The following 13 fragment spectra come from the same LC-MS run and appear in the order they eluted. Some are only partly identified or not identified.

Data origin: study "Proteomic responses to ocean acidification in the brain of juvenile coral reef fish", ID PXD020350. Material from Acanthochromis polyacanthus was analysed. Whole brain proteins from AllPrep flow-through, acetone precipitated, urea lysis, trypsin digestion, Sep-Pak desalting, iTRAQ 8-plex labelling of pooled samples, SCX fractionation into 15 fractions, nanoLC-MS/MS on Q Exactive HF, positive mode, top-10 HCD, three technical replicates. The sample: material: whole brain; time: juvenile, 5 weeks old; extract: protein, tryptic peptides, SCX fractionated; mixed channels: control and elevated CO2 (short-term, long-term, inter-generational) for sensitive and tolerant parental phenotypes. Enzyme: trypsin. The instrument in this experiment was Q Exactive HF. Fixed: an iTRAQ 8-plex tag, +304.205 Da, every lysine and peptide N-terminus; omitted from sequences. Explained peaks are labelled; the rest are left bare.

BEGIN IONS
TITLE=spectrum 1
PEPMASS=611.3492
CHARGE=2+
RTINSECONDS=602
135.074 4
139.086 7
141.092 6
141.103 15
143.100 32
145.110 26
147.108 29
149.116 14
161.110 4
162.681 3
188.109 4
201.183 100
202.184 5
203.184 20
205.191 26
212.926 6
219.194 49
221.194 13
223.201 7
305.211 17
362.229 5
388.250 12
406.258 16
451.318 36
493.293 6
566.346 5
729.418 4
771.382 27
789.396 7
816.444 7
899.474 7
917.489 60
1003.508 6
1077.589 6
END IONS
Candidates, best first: none found

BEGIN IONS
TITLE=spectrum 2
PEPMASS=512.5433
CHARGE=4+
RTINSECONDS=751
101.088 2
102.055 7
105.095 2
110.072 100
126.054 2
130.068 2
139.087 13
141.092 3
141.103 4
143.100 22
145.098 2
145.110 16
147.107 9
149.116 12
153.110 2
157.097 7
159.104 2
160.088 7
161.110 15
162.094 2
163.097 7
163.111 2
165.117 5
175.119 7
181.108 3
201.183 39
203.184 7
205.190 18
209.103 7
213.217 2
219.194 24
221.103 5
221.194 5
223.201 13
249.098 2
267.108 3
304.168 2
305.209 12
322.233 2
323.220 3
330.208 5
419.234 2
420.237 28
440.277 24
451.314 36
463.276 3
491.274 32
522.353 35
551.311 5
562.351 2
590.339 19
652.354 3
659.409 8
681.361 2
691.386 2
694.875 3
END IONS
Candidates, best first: none found

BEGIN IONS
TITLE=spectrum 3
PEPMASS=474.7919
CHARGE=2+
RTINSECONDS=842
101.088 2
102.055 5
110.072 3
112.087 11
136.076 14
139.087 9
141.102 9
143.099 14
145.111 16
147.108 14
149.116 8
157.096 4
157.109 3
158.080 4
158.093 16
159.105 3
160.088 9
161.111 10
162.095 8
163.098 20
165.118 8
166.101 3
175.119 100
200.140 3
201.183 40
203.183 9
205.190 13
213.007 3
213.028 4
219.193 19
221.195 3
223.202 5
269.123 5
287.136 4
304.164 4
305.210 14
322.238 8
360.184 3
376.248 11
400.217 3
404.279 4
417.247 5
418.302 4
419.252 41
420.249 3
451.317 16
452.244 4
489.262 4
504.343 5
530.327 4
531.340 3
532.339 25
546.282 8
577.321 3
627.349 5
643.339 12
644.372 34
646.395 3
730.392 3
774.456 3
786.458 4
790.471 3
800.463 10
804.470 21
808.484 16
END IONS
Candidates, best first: none found

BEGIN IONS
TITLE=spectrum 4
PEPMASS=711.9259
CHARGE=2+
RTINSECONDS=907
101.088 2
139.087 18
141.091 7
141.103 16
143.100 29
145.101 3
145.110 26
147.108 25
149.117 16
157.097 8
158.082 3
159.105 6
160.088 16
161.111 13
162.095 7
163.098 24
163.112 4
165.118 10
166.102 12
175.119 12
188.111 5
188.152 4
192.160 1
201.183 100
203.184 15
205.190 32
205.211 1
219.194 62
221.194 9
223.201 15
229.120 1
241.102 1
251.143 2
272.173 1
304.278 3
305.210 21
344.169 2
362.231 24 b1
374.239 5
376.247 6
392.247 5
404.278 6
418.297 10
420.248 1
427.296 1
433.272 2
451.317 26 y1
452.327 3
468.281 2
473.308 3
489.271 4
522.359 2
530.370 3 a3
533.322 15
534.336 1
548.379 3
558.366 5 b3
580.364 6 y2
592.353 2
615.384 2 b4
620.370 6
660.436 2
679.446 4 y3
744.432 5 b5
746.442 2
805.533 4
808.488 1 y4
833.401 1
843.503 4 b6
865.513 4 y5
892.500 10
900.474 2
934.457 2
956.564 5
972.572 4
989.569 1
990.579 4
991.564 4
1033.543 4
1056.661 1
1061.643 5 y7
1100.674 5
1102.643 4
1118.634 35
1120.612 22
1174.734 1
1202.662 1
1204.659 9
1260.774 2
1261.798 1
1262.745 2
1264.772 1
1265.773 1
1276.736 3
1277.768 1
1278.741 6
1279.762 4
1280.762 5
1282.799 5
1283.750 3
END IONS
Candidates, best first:
- GPVGEVEK (probable)
Elemental formula: C49[13C]14H107N15[15N]2O19

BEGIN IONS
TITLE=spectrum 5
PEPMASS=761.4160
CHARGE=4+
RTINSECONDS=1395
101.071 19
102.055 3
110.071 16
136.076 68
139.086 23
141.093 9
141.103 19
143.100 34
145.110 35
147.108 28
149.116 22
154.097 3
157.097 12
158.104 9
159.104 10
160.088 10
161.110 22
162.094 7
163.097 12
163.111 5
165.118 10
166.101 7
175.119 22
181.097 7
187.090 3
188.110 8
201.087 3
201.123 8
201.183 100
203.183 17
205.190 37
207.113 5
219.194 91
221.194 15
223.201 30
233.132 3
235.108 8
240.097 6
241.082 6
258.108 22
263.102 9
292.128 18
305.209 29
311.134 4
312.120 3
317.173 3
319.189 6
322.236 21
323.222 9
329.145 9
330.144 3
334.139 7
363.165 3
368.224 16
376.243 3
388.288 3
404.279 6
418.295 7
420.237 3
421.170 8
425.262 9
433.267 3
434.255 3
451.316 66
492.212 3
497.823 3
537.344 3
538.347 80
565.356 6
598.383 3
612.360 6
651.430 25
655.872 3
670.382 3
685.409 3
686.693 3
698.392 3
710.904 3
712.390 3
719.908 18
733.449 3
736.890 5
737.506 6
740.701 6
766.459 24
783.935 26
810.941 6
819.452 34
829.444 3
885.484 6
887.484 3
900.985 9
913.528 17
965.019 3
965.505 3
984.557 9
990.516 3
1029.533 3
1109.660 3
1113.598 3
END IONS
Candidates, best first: not identified

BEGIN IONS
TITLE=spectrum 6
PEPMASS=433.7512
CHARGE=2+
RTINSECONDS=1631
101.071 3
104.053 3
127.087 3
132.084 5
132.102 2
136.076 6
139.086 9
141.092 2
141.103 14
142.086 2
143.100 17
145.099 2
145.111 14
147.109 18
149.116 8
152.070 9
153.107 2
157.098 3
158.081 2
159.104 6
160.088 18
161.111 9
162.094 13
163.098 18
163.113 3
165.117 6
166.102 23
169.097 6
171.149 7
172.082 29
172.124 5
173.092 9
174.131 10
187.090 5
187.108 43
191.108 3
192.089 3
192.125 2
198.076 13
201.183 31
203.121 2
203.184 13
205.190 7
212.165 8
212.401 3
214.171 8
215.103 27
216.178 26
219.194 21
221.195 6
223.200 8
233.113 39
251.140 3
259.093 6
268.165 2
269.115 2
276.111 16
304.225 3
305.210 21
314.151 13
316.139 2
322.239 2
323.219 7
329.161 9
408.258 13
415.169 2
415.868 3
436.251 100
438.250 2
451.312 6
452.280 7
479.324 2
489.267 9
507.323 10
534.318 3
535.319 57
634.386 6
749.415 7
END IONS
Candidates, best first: no reliable match

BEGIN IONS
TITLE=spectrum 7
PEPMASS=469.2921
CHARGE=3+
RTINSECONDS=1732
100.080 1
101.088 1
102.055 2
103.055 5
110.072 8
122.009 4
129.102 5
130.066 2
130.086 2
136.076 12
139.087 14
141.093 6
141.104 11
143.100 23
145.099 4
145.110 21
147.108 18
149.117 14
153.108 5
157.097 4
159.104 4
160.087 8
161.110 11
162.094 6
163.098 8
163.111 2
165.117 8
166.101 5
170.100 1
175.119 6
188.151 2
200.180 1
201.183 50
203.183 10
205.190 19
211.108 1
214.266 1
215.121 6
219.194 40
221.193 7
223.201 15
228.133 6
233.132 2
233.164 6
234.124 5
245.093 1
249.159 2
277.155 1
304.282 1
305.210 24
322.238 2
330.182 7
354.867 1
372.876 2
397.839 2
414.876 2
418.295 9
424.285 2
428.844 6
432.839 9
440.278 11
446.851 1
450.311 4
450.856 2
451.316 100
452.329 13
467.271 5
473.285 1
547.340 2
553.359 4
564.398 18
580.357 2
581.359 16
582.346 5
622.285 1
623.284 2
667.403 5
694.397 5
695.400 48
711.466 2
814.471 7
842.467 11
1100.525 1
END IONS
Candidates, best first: no confident match

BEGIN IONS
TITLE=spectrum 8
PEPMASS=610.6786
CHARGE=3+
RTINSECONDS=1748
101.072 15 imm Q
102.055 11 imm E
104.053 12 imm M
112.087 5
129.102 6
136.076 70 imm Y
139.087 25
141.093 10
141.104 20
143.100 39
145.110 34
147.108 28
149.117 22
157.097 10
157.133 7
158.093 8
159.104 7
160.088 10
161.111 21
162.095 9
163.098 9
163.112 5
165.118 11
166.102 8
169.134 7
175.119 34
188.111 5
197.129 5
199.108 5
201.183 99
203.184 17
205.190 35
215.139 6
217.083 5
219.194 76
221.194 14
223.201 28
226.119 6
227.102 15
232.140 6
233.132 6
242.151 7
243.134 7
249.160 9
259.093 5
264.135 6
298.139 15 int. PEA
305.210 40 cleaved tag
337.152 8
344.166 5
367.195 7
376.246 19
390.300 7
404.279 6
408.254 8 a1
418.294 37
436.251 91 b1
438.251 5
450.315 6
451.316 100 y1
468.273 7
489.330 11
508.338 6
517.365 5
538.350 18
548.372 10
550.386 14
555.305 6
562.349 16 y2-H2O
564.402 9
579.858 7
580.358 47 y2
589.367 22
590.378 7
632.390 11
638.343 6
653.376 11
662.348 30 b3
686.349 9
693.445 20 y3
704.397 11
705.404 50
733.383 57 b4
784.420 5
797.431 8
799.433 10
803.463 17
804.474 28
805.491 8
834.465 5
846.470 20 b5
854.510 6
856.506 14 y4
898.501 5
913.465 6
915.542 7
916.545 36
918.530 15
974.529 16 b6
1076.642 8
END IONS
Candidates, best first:
- MPEAIQYIEK (secure)
Elemental formula: C69[13C]14H136N18[15N]2O23S

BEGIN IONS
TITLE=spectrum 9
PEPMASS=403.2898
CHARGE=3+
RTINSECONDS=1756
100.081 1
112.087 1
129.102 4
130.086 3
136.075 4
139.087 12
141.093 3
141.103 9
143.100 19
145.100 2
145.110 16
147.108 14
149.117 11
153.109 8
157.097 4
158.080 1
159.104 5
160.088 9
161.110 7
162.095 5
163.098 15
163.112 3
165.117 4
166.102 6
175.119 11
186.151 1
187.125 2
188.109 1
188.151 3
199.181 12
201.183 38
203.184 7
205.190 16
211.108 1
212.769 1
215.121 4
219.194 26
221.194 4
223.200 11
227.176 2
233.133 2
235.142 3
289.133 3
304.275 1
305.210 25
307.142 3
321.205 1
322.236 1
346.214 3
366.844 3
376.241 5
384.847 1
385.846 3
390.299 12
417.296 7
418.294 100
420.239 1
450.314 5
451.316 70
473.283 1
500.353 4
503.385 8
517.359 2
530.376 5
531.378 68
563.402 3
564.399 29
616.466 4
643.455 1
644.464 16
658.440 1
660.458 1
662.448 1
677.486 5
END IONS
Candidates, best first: unassigned

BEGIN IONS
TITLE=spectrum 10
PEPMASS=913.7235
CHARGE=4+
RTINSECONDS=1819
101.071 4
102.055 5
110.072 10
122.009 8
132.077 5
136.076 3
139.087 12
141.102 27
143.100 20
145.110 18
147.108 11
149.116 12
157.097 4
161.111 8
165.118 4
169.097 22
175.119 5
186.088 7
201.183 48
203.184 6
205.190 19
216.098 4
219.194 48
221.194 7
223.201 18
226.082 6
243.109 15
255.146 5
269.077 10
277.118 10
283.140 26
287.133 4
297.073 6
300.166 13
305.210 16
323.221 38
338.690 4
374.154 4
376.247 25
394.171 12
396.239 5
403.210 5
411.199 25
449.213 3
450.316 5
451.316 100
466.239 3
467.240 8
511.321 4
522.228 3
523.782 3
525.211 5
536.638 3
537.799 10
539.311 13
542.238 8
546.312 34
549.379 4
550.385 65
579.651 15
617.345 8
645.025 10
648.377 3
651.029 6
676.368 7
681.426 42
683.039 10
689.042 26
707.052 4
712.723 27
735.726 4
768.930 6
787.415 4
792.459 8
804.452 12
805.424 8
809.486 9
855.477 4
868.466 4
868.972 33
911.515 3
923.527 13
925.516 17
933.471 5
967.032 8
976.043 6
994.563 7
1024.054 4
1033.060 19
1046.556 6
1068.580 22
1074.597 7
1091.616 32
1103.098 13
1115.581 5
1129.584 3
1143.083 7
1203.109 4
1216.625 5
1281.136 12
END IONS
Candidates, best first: unknown

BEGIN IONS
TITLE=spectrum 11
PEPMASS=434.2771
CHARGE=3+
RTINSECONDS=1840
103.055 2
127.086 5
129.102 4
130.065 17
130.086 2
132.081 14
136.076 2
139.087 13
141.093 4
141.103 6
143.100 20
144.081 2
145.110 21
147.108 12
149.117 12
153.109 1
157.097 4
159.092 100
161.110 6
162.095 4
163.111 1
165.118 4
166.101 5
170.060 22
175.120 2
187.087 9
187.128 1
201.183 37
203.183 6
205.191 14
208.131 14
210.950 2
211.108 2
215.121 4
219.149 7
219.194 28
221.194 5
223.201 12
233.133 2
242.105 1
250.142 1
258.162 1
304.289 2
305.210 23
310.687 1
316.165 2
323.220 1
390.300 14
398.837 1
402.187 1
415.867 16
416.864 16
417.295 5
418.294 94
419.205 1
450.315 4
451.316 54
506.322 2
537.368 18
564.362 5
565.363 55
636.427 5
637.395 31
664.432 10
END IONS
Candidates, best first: unassigned

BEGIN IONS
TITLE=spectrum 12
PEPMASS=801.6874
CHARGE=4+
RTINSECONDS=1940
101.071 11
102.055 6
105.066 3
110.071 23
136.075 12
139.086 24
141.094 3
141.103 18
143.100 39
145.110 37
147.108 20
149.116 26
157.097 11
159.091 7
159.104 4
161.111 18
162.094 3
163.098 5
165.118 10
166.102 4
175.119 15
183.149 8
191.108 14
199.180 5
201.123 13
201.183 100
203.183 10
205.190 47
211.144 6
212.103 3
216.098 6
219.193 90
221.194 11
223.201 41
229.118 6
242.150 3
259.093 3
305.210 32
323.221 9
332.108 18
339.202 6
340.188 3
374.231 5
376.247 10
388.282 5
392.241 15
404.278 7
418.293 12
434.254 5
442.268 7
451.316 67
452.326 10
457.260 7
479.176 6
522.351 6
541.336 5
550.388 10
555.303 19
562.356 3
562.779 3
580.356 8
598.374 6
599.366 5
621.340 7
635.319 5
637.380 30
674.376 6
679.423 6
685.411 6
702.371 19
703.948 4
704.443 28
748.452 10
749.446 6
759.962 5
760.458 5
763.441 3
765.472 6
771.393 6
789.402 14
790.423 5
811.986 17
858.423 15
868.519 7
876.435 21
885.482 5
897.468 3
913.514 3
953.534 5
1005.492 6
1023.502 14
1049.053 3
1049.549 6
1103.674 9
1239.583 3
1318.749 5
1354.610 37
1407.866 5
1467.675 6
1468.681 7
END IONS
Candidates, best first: unidentified

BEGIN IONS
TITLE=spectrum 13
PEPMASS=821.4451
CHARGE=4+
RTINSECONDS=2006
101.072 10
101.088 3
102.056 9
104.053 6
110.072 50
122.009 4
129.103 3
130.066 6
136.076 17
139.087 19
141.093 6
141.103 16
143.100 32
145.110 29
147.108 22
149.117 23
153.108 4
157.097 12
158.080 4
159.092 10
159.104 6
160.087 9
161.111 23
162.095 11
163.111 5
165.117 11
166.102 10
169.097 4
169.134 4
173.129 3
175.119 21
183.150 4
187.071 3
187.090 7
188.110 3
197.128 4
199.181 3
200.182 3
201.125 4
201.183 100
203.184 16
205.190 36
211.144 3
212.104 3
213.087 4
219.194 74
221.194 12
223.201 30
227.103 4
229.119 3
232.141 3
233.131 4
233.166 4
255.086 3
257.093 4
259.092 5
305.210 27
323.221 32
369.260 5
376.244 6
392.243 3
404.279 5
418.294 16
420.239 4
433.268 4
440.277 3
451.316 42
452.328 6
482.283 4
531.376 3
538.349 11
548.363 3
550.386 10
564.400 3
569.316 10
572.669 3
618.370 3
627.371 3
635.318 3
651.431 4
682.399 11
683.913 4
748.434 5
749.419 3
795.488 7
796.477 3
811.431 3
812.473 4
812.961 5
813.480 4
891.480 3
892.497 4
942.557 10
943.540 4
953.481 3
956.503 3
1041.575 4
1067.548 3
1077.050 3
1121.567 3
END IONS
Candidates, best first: no reliable match